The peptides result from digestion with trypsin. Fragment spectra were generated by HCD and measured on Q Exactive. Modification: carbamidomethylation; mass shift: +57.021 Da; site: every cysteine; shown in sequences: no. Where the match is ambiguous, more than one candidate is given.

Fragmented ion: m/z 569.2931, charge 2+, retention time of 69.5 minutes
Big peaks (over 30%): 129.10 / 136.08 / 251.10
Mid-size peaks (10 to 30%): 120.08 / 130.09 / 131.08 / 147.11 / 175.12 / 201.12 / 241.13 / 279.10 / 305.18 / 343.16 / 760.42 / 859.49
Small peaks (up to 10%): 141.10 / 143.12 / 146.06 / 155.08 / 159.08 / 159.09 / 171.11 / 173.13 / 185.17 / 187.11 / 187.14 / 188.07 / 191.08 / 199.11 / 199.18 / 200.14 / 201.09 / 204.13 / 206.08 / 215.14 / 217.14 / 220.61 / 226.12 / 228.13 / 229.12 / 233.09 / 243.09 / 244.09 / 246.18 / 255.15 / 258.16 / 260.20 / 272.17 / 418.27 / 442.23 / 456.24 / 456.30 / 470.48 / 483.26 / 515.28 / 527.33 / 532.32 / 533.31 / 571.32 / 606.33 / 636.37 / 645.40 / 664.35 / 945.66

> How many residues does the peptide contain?
Number of residues: 10.

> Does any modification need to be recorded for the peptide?
No reportable modification.

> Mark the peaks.
* 147.11 = y1 +K
* 204.13 = y2 +G
* 305.18 = y3 +T
* 418.27 = y4 +I
* 532.32 = y5 +N
* 645.40 = y6 +I
* 760.42 = y7 +D
* 859.49 = y8 +V
* 279.10 = b2 +DY
* 129.10 = y1-H2O
* 130.09 = y1-NH3
* 187.11 = y2-NH3
* 515.28 = y5-NH3
* 251.10 = a2
* 131.08 = TG-CO internal
* 159.08 = TG internal
* 187.14 = IT-CO internal
* 200.14 = IN-CO internal
* 201.12 = DI-CO internal
* 215.14 = IT internal
* 228.13 = IN internal
* 229.12 = DI internal
* 343.16 = DIN internal
* 442.23 = VDIN internal
* 456.24 = DINI internal
* 136.08 = immonium Y

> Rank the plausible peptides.
DYVDINITGK (99%)

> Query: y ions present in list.
y1, y2, y3, y4, y5, y6, y7 and y8.

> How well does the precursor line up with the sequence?
The calculated m/z equals 569.2930; accordingly, the error equals +0.3 ppm.